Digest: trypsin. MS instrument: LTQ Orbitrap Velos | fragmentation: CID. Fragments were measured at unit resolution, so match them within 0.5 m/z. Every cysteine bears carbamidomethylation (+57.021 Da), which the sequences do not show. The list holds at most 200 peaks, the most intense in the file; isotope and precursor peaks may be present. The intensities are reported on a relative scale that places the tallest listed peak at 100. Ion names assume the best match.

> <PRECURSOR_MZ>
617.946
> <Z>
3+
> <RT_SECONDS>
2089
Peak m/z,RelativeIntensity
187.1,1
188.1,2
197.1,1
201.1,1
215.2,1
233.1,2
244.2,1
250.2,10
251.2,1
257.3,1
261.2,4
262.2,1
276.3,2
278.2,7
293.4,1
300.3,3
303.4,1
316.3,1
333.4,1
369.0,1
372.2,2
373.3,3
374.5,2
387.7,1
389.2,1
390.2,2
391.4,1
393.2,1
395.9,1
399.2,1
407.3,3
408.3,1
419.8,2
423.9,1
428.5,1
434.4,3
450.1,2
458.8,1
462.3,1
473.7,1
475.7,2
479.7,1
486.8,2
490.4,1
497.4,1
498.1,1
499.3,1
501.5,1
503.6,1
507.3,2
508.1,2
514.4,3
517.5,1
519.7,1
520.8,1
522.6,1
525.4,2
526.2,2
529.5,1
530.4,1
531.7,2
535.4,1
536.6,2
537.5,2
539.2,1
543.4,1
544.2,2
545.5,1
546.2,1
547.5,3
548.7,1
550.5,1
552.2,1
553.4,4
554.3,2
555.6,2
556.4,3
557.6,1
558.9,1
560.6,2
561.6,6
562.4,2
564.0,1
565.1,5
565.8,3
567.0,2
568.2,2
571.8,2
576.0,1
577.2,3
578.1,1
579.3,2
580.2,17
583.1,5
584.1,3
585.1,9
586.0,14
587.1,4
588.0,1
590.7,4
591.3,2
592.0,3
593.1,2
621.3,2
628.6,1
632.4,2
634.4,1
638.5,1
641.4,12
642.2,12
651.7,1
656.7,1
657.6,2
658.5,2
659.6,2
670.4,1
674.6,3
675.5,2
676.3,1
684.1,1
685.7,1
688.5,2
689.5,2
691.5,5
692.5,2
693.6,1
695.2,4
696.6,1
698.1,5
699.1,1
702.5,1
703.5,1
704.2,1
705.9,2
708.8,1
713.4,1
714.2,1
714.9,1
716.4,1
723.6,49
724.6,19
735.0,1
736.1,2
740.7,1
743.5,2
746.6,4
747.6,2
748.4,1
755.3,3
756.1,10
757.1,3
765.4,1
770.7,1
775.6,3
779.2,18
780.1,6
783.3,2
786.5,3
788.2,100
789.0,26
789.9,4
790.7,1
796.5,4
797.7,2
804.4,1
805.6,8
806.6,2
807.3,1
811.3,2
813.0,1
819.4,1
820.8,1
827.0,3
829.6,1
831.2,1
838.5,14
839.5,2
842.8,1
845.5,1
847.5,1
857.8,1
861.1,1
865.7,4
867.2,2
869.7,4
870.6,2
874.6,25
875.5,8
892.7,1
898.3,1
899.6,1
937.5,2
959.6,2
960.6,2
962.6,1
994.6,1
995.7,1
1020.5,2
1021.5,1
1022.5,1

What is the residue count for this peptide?
Length: 15 residues.

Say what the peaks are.
y10 2+	621.3
y12 2+	723.6
y13 2+	788.2
y14 3+	580.2
b2	278.2
b3	407.3
a2	250.2
b3 isotope	408.3

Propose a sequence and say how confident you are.
1. NYEGM[Oxidation]IDNYKSQVM[Oxidation]K (confidence 0.99)